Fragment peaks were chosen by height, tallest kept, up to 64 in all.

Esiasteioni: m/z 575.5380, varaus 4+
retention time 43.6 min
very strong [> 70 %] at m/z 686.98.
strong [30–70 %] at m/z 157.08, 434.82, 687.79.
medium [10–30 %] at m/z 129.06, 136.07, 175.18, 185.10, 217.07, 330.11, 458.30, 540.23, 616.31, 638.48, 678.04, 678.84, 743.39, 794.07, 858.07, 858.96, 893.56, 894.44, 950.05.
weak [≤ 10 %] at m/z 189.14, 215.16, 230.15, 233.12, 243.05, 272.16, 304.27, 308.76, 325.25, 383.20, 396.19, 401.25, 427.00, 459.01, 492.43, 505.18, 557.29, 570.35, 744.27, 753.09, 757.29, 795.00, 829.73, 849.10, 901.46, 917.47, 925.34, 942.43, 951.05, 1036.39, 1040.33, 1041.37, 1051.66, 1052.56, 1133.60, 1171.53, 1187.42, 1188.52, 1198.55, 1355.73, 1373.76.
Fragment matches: y11(2+) at 686.98, a2 or y1-H2O at 157.08, y7(2+) at 434.82, y15(2+) at 858.07, y11(3+) at 458.30, y16(2+) at 893.56, b2 at 185.10, y10(2+) at 638.48, y5 at 616.31, y17(2+) at 950.05, y11-H2O(2+) at 678.04, y13(2+) at 794.07, y12(2+) at 743.39, y1 at 175.18, imm Y at 136.07, y14(2+) at 829.73, y5(2+) at 308.76, y15-H2O(2+) at 849.10, b4 at 401.25, y8(2+) at 492.43, b4-H2O at 383.20, b3 at 272.16, b12 at 1187.42, y2 at 304.27, b12 isotope at 1188.52
Rank 1: AISELAGATLPYEDHDGVRER
Assignment confidence: near certain, 99%
Runners-up: none close
Mods: none | Matched intensity: 61% | Backbone bonds with an ion: 16 of 20 | Protein: NADH-ubiquinone oxidoreductase 75 kDa subunit, mitochondrial (ndufs1.L, A0A8J0TIW2) | Order not shown by the fragments: A1-I2, H15-D16, G17-R19

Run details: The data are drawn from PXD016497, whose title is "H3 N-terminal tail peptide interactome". Source organism: Xenopus laevis. enzyme=trypsin. Fragmentation by HCD; spectra measured on Orbitrap Fusion. Fragment tolerance: 0.5 m/z.